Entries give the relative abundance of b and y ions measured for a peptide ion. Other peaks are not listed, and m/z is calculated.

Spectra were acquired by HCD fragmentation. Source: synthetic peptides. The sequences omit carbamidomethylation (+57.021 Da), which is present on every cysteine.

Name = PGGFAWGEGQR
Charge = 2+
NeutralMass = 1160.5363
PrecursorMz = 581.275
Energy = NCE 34
Mass	Rel. Int.	label
155.08	250	b2
175.12	332	y1
212.10	412	b3
303.18	16	y2
359.17	198	b4
360.20	207	y3
430.21	202	b5
489.24	59	y4
546.26	589	y5
616.29	39	b6
673.31	17	b7
732.34	803	y6
803.38	730	y7
950.45	167	y8
1007.47	405	y9
1064.49	1000	y10
//

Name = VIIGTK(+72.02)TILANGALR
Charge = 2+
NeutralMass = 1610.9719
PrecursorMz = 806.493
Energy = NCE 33
Mass	Rel. Int.	label
175.12	248	y1
213.16	654	b2
288.20	60	y2
326.24	50	b3
383.27	53	b4
416.26	92	y4
484.31	27	b5
530.30	206	y5
601.34	453	y6
714.43	652	y7
827.51	472	y8
928.56	1000	y9
1128.67	380	y10
1229.72	211	y11
1286.74	990	y12
1399.83	372	y13
//

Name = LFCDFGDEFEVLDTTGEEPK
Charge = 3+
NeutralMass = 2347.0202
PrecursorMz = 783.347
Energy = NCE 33
Mass	Rel. Int.	label
147.11	253	y1
244.17	1000	y2
261.16	124	b2
373.21	80	y3
421.19	65	b3
502.25	50	y4
536.22	111	b4
559.27	304	y5
660.32	226	y6
683.29	50	b5
747.35	45	y13(2+)
761.37	362	y7
855.33	127	b7
876.39	934	y8
984.38	307	b8
989.48	729	y9
1088.55	189	y10
1131.45	91	b9
1217.59	83	y11
1260.49	136	b10
//

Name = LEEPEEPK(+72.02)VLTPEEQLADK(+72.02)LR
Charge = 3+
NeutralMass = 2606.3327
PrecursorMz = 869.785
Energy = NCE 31
Mass	Rel. Int.	label
175.12	351	y1
243.13	628	b2
288.20	152	y2
372.18	277	b3
458.27	88	y7(2+)
469.23	95	b4
488.32	243	y3
512.75	103	b8(2+)
562.28	37	b9(2+)
587.31	19	y9(2+)
598.27	124	b5
603.35	308	y4
618.82	9	b10(2+)
635.84	887	y10(2+)
669.35	62	b11(2+)
674.38	708	y5
686.36	240	y11(2+)
727.31	372	b6
787.47	457	y6
792.44	18	y13(2+)
824.37	42	b7
915.53	177	y7
941.02	61	y15(2+)
1024.48	215	b8
1044.57	339	y8
1118.59	11	y18(2+)
1123.55	312	b9
1173.61	118	y9
1236.64	80	b10
1270.66	1000	y10
1337.68	61	b11
1371.71	180	y11
1484.80	89	y12
1583.86	14	y13
1881.03	7	y15
//

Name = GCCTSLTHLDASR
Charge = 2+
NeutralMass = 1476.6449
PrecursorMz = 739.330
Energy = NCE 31
Mass	Rel. Int.	label
175.12	235	y1
218.06	461	b2
262.15	121	y2
333.19	501	y3
349.68	48	y6(2+)
378.09	205	b3
448.22	347	y4
456.75	121	y8(2+)
479.14	92	b4
500.26	65	y9(2+)
550.79	97	y10(2+)
561.30	448	y5
573.24	30	b10(2+)
630.80	306	y11(2+)
679.25	12	b6
698.36	812	y6
710.82	9	y12(2+)
780.30	35	b7
799.41	1000	y7
912.49	390	y8
917.36	68	b8
999.52	542	y9
1030.44	29	b9
1100.57	427	y10
1145.47	128	b10
1216.51	5	b11
1260.60	309	y11
//

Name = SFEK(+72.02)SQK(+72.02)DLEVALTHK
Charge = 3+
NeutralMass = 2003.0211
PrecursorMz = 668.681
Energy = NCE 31
Mass	Rel. Int.	label
147.11	107	y1
235.11	83	b2
284.17	47	y2
285.17	6	y5(2+)
334.71	4	y6(2+)
364.15	15	b3
385.22	38	y3
455.77	8	y8(2+)
490.24	14	b7(2+)
498.30	87	y4
564.27	27	b4
569.34	61	y5
604.30	31	b9(2+)
613.34	30	y10(2+)
668.41	1000	y6
677.37	11	y11(2+)
718.35	2	b11(2+)
720.89	26	y12(2+)
779.36	2	b6
797.45	61	y7
810.41	6	b13(2+)
820.95	8	y13(2+)
910.54	18	y8
1025.56	42	y9
1094.50	19	b8
1225.68	7	y10
1353.74	2	y11
1440.77	6	y12
//

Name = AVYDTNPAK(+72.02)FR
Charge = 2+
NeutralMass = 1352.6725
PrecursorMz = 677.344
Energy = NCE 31
Mass	Rel. Int.	label
171.11	602	b2
175.12	857	y1
322.19	155	y2
345.70	58	y5(2+)
402.72	30	y6(2+)
449.20	238	b4
522.30	79	y3
593.34	105	y4
664.29	14	b6
690.39	1000	y5
804.44	260	y6
905.48	218	y7
1020.51	328	y8
1183.57	274	y9
//

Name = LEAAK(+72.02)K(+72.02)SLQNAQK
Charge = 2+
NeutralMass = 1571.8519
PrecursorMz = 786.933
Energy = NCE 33
Mass	Rel. Int.	label
147.11	170	y1
243.13	742	b2
275.17	104	y2
314.17	420	b3
346.21	170	y3
385.21	120	b4
460.25	289	y4
585.32	110	b5
588.31	260	y5
594.83	198	y9(2+)
701.39	229	y6
730.39	29	y12(2+)
785.44	47	b6
788.43	1000	y7
988.54	949	y8
1188.66	392	y9
1259.70	249	y10
1330.73	258	y11
//

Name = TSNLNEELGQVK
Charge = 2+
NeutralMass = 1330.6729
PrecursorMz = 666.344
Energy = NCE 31
Mass	Rel. Int.	label
147.11	1000	y1
189.09	176	b2
246.18	58	y2
303.13	152	b3
337.20	4	y6(2+)
374.24	63	y3
416.21	58	b4
431.26	323	y4
544.35	104	y5
673.39	108	y6
802.43	140	y7
916.47	342	y8
958.45	27	b9
1029.56	36	y9
1143.60	91	y10
1230.63	7	y11
//

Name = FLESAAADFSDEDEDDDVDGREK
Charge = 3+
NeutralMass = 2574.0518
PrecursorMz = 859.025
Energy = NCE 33
Mass	Rel. Int.	label
147.11	535	y1
261.16	920	b2
489.28	1000	y4
604.30	360	y5
703.37	425	y6
818.40	488	y7
933.43	364	y8
943.36	294	y16(2+)
1292.52	334	y11
1623.63	249	y14
//

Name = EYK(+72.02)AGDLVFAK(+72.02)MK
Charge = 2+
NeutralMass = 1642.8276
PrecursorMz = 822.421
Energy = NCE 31
Mass	Rel. Int.	label
147.11	313	y1
278.15	252	y2
478.27	348	y3
493.23	667	b3
540.79	27	y9(2+)
549.31	305	y4
621.29	4	b5
676.37	82	y11(2+)
696.37	683	y5
736.31	10	b6
795.44	321	y6
849.40	35	b7
908.53	174	y7
1023.55	181	y8
1080.58	1000	y9
1095.54	28	b9
1151.61	960	y10
1166.57	7	b10
1351.73	99	y11
//